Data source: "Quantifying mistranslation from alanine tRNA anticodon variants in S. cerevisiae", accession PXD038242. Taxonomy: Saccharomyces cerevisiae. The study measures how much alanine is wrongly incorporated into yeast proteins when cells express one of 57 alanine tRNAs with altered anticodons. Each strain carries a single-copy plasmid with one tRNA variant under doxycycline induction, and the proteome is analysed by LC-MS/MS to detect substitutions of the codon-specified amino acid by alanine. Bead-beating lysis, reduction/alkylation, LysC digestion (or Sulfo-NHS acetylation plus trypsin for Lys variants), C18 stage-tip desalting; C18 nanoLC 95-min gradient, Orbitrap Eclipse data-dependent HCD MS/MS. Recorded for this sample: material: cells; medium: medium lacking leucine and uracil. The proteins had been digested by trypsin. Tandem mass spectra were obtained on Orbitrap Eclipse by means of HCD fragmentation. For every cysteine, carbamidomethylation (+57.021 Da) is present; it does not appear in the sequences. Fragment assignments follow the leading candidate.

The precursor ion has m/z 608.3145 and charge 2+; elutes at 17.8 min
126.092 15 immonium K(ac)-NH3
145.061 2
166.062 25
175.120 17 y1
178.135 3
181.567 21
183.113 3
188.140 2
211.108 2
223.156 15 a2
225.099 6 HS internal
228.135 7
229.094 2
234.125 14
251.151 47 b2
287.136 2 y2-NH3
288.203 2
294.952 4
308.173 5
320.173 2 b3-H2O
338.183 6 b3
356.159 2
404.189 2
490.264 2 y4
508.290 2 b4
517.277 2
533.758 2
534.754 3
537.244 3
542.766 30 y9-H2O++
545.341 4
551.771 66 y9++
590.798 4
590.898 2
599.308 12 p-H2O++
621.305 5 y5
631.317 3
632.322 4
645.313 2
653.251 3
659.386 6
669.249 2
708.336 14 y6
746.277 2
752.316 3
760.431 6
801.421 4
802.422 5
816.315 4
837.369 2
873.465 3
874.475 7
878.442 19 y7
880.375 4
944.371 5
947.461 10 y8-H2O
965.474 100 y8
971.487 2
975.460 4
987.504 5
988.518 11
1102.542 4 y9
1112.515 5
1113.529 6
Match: IHSK(+42.01)SMSVER
Estimated probability: 0.99
Lower-ranked matches: -
PTMs: acetylation on K4
Chemical formula: C50H86N16O17S
Precursor error: +5.5 ppm
Intensity explained: 64%
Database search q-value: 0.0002
Organism: Saccharomyces cerevisiae
Order not fixed by the main ion series: S7-E9